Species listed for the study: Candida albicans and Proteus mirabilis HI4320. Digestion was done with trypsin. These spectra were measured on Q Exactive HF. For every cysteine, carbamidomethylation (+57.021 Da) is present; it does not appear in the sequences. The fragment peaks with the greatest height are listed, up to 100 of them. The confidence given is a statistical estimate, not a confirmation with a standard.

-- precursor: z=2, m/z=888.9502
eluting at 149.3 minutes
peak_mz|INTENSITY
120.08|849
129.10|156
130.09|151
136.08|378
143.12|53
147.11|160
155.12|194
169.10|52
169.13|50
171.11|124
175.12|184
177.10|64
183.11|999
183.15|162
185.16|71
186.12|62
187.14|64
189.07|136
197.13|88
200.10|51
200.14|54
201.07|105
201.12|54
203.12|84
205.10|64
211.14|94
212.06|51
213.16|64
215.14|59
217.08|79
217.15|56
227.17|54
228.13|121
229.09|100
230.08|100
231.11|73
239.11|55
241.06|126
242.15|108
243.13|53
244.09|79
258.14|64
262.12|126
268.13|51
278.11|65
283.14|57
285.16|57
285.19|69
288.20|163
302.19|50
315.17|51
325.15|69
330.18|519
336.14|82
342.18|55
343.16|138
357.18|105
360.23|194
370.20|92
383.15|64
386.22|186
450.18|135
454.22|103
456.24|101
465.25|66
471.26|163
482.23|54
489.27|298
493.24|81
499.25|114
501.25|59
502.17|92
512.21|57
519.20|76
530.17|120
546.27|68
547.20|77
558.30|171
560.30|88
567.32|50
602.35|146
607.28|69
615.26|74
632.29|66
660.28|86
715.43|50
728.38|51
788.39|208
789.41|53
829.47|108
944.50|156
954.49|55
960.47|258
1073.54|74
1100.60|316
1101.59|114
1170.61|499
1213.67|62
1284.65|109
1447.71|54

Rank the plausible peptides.
MGFNNLGVDNLIENVK
Conf.: secure
Runners-up: none

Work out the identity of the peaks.
immonium F = 120.08, y1-H2O = 129.10, y1-NH3 = 130.09, y1 = 147.11, b2 = 189.07, internal-NLG = 285.16, b3 = 336.14, internal-NNL = 342.18, internal-DNL = 343.16, internal-IEN = 357.18, y3 = 360.23, b4 = 450.18, internal-DNLI = 456.24, y4-H2O = 471.26, y4 = 489.27, b5-NH3 = 547.20, y5 = 602.35, b6-NH3 = 660.28, y6 = 715.43, y7 = 829.47, y8 = 944.50, y10 = 1100.60, y11 = 1213.67

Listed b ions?
b2, b3 and b4.

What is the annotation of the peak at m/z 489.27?
m/z 489.27 is due to y4, that is, the last 4 residues (ENVK), charge 1+.